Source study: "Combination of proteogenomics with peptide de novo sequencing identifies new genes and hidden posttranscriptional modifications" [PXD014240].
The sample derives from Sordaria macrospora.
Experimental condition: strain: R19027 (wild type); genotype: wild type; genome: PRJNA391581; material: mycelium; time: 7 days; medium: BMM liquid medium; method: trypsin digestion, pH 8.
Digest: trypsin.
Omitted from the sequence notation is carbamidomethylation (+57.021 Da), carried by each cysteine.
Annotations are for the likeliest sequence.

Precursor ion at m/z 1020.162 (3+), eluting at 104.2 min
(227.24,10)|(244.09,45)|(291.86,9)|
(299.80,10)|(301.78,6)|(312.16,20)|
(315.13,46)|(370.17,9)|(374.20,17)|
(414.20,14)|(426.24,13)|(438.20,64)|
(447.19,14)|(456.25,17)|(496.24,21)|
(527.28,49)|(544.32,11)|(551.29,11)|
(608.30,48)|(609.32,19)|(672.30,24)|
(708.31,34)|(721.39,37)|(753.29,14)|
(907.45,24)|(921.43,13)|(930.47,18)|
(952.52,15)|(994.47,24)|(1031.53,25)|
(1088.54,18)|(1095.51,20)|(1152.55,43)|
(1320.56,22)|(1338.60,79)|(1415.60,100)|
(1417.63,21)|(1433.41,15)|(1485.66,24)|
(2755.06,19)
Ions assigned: 438.20 is y4 | 551.29 is y5 +L | 608.30 is y6 +G | 721.39 is y7 +L | 907.45 is y9 +GE | 994.47 is y10 +S | 1095.51 is y11 +T | 1152.55 is y12 +G | 1338.60 is y14 +GE | 1485.66 is y15 +F | 456.25 is b4 | 527.28 is b5 +A | 952.52 is b9 | 374.20 is y4-CH4SO | 1031.53 is y11-CH4SO | 244.09 is int(NE) | 315.13 is int(NEA) | 426.24 is int(PTQV)
Call: VINEAPTQVM[Oxidation]DIFVFGEGTSGELGLGSM[Oxidation]K
ID confidence: probable
Close rivals: none found
Calculated monoisotopic mass: 3057.4675 Da | Matched intensity: 58% | Bond coverage: 13 of 28 | Protein's organism: Sordaria macrospora